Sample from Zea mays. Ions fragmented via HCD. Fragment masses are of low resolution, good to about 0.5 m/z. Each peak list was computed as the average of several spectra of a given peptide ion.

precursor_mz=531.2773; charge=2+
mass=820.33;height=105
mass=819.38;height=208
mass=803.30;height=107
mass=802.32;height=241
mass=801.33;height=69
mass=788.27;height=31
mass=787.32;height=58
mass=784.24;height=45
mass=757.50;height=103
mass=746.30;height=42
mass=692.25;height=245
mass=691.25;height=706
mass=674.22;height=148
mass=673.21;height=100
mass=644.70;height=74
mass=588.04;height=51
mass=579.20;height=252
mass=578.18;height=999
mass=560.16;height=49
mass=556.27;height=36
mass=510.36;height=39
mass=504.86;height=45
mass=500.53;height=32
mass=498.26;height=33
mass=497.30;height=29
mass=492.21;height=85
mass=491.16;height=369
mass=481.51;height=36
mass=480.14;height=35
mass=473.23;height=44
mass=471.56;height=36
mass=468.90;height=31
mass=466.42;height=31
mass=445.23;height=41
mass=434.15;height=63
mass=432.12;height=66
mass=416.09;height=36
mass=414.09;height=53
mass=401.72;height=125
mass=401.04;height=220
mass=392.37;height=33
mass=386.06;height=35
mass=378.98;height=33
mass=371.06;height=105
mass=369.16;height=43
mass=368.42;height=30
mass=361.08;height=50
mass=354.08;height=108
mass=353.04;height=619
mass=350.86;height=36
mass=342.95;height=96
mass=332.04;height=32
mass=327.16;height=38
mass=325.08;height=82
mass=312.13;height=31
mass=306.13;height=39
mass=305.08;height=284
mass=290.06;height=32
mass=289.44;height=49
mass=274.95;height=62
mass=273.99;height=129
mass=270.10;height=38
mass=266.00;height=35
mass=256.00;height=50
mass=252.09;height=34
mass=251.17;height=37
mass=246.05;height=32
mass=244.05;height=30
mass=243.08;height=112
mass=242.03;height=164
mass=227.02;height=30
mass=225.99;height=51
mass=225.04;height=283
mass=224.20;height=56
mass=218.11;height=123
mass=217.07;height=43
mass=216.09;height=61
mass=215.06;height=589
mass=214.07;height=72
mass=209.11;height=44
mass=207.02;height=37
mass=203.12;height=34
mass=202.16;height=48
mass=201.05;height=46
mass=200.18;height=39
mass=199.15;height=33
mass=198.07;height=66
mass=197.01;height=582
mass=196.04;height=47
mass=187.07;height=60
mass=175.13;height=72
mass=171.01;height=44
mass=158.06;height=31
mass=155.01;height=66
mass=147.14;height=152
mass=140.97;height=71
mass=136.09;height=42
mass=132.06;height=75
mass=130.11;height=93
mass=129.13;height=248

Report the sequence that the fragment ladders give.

The precursor's neutral mass is 1060.540 Da, given m/z 531.2773 and charge 2+.

Series: y; read from: C-terminus; start: water plus a proton (19.018):
y1 147.14: +128.12 = K/Q
y2 218.11: +70.97 = A
y3 305.08: +86.97 = S
y4 434.15: +129.07 = E
y5 491.16: +57.01 = G
y6 578.18: +87.02 = S
y7 691.25: +113.07 = L/I
y8 819.38: +128.13 = K/Q
Step from the final y ion to the whole peptide (MH+): 242.17 = possibly E + L/I, or K/Q + N

b fragments, read from the N-terminus, starting with one proton (1.007):
b2 243.08: +242.07 = possibly E + L/I, or K/Q + N
b3 371.06: +127.98 = K/Q

Sequence with mass gaps: [gap 242.07](K/Q)LSGESA(K/Q). L stands for leucine or isoleucine, which have the same mass.

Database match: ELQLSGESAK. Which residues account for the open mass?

242.07 = EL (calculated 242.127)
The whole peptide comes to 1060.540 Da, against 1060.540 measured.

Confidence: 99%
Peak labels: 147.14 (y1) | 201.05 (y2-17) | 215.06 (a2) | 218.11 (y2) | 225.04 (b2-18) | 243.08 (b2) | 305.08 (y3) | 353.04 (b3-18) | 371.06 (b3) | 416.09 (y4-18) | 434.15 (y4) | 491.16 (y5) | 492.21 (y5 13C) | 560.16 (y6-18) | 578.18 (y6) | 579.20 (y6 13C) | 674.22 (y7-17) | 691.25 (y7) | 692.25 (y7 13C) | 801.33 (y8-18) | 802.32 (y8-17) | 803.30 (y8-17 13C) | 819.38 (y8) | 820.33 (y8 13C)